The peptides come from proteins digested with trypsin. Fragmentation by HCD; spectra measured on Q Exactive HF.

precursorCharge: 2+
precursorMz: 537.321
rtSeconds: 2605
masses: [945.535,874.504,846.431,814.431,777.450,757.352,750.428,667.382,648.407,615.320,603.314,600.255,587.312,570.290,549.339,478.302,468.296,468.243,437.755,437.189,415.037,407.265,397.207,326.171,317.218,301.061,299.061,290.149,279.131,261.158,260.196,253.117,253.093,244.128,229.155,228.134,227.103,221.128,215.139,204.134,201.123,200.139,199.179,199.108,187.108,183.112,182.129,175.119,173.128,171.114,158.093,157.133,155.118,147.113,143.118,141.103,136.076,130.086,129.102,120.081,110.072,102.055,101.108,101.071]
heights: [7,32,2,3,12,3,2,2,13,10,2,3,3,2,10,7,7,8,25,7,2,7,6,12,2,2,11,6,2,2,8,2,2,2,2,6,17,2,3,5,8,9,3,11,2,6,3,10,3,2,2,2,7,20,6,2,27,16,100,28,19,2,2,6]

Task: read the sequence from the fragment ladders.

Given a precursor m/z of 537.321 and a charge of 2+, the neutral mass equals 1072.627 Da.

y-ion series, C-terminus onward, starting at 19.018 (water plus a proton):
y1 147.113: +128.095 = K
y2 260.196: +113.083 = L/I
y3 407.265: +147.069 = F
y4 478.302: +71.037 = A
y5 549.339: +71.037 = A
y6 648.407: +99.068 = V
y7 777.450: +129.043 = E
y8 874.504: +97.054 = P
y9 945.535: +71.031 = A
Step from the final y ion to the whole peptide (MH+): 128.10 = K

The b ladder begins at 1.007 (a proton) and is read from the N-terminus:
b2 200.139: +199.132 = tentatively A + K, order unknown
b 667.382: +467.243 = an unassigned stretch
Interval from the last b ion to the full peptide (MH+ less H2O): 388.24 = an unassigned stretch

Matched peptide: KAPEVAAFLK. Calculated mass: 1072.628 Da. Note that the steps do not separate L from I.

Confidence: confident, 99%
What each peak is: {"a1": 101.108, "immonium E": 102.055, "immonium F": 120.081, "y1-H2O": 129.102, "y1-NH3": 130.086, "y1": 147.113, "b2-H2O": 182.129, "b2-NH3": 183.112, "b2": 200.139, "y2": 260.196, "internal AAF": 290.149, "internal PEV": 326.171, "internal APEV": 397.207, "y3": 407.265, "y8 2+": 437.755, "internal PEVAA": 468.243, "y4": 478.302, "y5": 549.339, "y6": 648.407, "b7": 667.382, "y7": 777.450, "y8": 874.504, "y9": 945.535}